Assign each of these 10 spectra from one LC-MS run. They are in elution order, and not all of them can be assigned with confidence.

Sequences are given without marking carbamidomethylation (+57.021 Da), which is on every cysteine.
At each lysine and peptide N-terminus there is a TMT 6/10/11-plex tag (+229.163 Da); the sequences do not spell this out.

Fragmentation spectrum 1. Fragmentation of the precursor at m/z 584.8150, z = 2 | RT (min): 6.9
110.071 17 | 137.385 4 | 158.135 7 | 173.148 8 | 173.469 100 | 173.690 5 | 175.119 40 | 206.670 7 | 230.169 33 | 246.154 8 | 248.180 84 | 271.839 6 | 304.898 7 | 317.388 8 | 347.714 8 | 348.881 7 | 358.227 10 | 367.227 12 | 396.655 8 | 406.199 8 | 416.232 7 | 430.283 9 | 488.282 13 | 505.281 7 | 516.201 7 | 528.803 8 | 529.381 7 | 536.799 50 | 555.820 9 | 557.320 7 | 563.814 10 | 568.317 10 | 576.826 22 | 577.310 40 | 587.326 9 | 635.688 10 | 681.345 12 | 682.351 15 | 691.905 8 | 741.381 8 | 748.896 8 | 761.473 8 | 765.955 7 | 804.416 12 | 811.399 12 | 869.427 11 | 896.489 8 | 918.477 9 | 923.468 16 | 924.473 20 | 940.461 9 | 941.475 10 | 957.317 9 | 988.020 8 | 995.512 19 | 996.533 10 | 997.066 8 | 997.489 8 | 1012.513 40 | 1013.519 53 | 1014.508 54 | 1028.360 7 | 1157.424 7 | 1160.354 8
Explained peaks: {"y1 +R": 175.119, "y2 +A": 246.154, "y4 +EI": 488.282, "y7 +HAD": 811.399, "y7++": 406.199, "b2 +AG": 358.227, "b5 +HAD": 681.345, "b7 +EI": 923.468, "immonium H": 110.071, "intact tag": 230.169}
Peptide: AGHADEIAR (outside chance, 30%); else another sequence or form (favoured, 70%)

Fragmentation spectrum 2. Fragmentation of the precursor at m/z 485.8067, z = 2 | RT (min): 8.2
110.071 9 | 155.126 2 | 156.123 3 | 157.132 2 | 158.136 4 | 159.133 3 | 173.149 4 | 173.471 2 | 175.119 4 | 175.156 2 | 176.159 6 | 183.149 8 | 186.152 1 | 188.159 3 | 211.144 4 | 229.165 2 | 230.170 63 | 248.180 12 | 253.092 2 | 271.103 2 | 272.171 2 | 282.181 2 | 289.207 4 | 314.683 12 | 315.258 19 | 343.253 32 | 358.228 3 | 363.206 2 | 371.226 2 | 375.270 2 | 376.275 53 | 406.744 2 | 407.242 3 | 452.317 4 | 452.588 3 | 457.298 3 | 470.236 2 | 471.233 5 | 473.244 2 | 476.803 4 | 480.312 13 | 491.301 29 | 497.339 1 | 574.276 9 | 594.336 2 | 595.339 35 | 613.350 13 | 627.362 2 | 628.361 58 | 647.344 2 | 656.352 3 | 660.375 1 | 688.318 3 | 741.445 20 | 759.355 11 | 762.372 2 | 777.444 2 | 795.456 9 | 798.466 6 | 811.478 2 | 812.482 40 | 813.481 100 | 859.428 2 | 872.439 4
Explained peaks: none
Peptide: unknown

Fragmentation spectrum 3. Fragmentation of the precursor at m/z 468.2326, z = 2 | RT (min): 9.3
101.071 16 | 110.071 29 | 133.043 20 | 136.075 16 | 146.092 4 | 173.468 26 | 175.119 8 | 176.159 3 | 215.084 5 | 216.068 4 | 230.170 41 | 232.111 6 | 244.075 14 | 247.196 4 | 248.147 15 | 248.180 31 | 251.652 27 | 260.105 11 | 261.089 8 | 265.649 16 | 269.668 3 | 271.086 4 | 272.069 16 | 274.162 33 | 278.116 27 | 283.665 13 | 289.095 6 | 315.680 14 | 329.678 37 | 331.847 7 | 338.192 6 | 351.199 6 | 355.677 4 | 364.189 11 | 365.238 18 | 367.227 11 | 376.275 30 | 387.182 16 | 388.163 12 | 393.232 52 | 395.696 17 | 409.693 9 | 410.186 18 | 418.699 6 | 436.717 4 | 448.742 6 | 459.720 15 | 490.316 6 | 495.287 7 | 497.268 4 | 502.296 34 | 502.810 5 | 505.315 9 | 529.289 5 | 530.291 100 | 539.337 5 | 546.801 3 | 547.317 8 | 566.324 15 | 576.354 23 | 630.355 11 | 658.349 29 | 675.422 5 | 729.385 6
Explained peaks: none
Peptide: unassigned

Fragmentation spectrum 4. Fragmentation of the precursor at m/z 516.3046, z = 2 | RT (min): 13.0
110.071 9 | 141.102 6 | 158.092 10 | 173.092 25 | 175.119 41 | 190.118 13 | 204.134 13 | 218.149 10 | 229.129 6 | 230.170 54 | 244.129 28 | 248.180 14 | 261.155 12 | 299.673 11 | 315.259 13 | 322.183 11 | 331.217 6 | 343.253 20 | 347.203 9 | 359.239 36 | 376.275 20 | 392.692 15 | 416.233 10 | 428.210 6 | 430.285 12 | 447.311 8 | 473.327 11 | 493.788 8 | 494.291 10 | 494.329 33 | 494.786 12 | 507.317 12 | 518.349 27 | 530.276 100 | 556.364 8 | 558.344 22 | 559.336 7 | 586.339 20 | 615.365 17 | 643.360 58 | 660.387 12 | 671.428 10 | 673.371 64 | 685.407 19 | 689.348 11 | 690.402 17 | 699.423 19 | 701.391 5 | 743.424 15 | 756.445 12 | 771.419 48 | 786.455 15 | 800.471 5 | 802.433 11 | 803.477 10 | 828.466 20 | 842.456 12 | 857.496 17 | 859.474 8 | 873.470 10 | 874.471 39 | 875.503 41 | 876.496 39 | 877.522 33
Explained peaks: {"y1 +R": 175.119, "y3 +LA": 359.239, "y6 +VQD": 701.391, "b1 +T": 331.217, "b2 +V": 430.285, "b3 +Q": 558.344, "b4 +D": 673.371, "b5 +L": 786.455, "b6 +A": 857.496, "y1-NH3": 158.092, "y2-NH3": 229.129, "intact tag": 230.170}
Peptide: TVQDLAR (favoured, 70%); else another sequence or form (outside chance, 30%)

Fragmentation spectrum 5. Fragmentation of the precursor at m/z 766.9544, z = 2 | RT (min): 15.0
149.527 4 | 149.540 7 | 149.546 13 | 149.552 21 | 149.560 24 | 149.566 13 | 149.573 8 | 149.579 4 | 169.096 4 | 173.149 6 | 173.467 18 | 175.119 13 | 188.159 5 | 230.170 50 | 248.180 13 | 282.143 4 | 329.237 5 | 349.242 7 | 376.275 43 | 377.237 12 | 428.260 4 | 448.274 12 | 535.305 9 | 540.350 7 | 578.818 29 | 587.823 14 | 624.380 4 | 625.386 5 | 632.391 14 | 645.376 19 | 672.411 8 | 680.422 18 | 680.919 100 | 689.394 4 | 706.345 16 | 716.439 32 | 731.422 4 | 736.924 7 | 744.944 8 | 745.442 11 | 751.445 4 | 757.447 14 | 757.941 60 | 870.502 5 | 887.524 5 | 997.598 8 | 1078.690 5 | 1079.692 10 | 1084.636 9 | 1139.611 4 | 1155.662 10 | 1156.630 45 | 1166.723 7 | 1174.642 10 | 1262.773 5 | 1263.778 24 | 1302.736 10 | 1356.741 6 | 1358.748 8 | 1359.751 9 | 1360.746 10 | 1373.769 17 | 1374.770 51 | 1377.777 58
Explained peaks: none
Peptide: not identified

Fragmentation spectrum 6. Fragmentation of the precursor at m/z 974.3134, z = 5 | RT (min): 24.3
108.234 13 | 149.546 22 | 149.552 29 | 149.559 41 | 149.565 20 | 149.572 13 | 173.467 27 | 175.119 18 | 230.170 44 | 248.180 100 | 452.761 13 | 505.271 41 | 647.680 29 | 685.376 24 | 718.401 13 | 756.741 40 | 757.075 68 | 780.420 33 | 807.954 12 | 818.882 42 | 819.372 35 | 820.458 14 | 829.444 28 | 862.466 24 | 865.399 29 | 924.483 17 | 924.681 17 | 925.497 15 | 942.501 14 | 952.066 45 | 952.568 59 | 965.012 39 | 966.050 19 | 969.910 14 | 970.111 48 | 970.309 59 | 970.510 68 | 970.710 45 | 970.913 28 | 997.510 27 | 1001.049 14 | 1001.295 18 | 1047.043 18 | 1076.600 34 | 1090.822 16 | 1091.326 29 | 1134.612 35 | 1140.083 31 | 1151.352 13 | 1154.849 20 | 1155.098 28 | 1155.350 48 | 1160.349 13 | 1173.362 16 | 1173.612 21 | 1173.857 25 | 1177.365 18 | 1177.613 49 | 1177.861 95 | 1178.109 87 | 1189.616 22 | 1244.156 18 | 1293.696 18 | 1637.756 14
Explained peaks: none
Peptide: no reliable match

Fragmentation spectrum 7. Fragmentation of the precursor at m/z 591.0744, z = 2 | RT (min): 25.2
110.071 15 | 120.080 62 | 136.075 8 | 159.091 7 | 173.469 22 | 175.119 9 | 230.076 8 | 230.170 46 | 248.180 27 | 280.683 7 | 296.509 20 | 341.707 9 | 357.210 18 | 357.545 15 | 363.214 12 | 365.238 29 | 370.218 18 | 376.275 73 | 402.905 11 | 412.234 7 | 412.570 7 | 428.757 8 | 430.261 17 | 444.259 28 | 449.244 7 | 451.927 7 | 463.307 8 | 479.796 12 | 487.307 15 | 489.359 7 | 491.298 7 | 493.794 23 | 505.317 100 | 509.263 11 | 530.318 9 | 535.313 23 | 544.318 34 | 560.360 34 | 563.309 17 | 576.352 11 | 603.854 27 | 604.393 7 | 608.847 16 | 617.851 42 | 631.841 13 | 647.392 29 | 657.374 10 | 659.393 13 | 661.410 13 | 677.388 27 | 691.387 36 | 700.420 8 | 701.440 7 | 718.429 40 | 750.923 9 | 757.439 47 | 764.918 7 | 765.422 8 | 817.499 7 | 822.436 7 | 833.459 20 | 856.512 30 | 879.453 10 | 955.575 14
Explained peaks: none
Peptide: not identified
Several fragments fit a peptide of similar m/z: VAGAATGVVVASPSK/3 at m/z 591.36, with y1 376.275, y2 463.307, y3 560.360, y4 647.392, b6 700.420, y5 718.429, b7 757.439, y6 817.499, b8 856.512, b9 955.575

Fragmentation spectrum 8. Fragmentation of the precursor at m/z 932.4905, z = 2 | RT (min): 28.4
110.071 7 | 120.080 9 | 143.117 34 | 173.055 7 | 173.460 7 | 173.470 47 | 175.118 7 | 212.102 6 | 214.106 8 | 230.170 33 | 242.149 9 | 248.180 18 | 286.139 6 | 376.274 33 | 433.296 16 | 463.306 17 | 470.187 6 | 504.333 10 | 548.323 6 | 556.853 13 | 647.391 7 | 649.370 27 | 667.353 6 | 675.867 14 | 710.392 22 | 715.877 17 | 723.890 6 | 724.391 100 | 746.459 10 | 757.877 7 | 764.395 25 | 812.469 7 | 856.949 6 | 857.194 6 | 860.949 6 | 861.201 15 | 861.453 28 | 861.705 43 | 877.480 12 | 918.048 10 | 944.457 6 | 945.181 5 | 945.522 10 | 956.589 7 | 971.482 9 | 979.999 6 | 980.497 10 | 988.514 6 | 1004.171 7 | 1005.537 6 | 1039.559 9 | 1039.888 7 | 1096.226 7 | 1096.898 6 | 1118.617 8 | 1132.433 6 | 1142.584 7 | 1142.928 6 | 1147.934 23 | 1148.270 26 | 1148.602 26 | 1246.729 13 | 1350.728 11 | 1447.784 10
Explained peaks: none
Peptide: unknown

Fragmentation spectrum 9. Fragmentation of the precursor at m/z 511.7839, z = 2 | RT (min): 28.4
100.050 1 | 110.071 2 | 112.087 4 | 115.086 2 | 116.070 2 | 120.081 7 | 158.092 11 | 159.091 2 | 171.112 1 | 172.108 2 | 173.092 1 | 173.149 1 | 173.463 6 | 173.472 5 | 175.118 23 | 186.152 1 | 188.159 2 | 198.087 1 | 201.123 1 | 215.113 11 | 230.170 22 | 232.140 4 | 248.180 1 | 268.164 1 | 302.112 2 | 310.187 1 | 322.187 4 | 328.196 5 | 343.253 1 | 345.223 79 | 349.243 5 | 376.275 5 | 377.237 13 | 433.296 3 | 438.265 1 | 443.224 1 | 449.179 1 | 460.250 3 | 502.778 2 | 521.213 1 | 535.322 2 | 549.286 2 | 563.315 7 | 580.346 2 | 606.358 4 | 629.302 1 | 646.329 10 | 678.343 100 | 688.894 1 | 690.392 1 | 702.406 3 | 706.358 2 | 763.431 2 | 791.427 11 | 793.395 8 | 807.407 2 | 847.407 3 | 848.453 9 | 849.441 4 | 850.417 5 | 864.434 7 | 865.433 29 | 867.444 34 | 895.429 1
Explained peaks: none
Peptide: no peptide assigned

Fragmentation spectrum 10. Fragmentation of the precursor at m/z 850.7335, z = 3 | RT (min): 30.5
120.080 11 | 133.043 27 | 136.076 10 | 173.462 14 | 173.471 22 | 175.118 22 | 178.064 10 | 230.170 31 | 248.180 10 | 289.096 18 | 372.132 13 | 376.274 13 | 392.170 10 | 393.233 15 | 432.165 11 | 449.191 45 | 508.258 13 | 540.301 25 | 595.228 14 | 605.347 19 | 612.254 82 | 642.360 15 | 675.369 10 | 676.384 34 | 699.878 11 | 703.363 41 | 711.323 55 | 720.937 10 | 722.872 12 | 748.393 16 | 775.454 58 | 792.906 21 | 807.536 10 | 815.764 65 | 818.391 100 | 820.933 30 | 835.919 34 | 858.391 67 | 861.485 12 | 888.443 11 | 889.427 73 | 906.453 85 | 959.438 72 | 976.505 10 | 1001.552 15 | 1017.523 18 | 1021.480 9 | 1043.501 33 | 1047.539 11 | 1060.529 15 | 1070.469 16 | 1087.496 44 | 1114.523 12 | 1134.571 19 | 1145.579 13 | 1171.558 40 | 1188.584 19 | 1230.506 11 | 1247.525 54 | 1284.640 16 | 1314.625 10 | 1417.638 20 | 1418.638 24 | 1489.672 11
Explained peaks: none
Peptide: no peptide assigned

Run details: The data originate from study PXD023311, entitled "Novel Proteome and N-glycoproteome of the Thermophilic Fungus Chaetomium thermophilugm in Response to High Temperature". Taxon: Thermochaetoides thermophila. Sample details: strain: CGMCC 3.17990; material: mycelium; medium: CCM medium; time: 3 days growth; temperature: 30, 50 and 55 °C mixed in one TMT set; fraction: 2. Digested with trypsin. Fragmentation by HCD; spectra measured on Q Exactive Plus.